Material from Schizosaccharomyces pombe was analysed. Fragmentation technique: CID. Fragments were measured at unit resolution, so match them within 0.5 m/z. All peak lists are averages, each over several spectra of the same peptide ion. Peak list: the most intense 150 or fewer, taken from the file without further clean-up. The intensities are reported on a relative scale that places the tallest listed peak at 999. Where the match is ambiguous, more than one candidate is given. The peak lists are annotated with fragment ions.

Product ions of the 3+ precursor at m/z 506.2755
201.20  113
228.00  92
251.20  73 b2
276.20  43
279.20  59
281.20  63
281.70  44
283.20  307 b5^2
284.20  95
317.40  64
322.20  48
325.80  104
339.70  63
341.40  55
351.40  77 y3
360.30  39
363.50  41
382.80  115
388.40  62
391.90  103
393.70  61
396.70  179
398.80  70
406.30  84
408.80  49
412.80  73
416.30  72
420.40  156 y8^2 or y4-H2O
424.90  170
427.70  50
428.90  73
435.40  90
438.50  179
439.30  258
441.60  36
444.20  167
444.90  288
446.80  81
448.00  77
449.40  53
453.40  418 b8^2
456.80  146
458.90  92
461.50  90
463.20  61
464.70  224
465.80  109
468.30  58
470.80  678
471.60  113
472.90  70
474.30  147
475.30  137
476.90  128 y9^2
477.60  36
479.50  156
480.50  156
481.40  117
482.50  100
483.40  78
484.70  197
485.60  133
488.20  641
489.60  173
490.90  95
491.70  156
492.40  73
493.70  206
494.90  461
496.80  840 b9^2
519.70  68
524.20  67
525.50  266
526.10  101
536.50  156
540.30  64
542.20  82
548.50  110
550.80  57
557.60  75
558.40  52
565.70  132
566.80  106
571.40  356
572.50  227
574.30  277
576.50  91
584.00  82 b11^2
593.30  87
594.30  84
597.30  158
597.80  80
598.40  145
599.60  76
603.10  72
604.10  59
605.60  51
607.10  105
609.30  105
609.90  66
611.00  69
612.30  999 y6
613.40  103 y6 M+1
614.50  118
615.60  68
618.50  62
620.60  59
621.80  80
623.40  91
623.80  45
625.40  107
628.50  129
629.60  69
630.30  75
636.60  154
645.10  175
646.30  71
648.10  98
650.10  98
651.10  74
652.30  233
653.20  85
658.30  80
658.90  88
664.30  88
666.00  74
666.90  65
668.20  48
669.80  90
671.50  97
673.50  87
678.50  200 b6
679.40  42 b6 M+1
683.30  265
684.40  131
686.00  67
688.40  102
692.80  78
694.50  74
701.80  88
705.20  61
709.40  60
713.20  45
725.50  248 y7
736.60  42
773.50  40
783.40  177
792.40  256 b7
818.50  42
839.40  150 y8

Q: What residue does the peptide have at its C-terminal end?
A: Lysine (K)

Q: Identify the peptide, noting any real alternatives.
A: LHLSNINISSSGFK (confidence 99%)